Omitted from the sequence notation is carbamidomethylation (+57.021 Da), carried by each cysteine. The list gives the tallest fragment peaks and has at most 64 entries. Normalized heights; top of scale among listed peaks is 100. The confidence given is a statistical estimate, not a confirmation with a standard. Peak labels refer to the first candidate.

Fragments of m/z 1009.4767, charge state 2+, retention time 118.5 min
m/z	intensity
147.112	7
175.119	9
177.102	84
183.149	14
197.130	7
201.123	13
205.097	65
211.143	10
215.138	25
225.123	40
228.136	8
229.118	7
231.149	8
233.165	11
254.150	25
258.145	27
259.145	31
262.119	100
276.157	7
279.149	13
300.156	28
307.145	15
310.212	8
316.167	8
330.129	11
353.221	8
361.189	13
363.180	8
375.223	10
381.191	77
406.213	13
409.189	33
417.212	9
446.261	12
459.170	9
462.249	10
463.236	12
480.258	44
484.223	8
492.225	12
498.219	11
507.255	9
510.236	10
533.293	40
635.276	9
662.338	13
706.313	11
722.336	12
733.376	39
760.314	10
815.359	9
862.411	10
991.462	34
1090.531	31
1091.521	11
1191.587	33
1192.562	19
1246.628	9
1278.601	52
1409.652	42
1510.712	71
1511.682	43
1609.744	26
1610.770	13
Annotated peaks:
y1: 147.112
a2: 177.102
internal VT: 201.123
b2: 205.097
internal VE: 229.118
y2-H2O: 258.145
b3: 262.119
y2: 276.157
internal EEA: 330.129
y3: 375.223
a4: 381.191
b4: 409.189
y4: 446.261
internal EEAE: 459.170
y5: 533.293
y6: 662.338
b7-H2O: 722.336
y7: 733.376
y8: 862.411
y9: 991.462
y10: 1090.531
y11: 1191.587
y12: 1278.601
y13: 1409.652
y14: 1510.712
y15: 1609.744
ID: GFGFVTMSTVEEAESAVEK
ID confidence: high
Runners-up: -
Error: +1.9 ppm; Share of listed intensity explained: 61%; Backbone bonds with an ion: 17 of 18; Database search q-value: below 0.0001; Neutral mass: 2016.939 Da
Probable co-eluting peptide: ELGVPIVMHDYLTGGFTANTSLAHYCR/3 at m/z 1008.15, with y1 175.119, b3 300.156, y4 635.276, y5 706.313, y10 1192.562

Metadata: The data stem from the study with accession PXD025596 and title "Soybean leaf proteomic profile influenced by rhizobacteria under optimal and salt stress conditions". Organism(s): Glycine max. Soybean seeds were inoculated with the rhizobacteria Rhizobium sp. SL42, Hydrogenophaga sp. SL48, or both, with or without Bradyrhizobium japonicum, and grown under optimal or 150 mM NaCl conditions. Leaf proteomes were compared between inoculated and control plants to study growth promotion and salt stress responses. Sample details: material: leaf; setting: growth chamber, vermiculite; time: 28 days after planting. Protein digestion was performed with trypsin. Recorded on Q Exactive HF.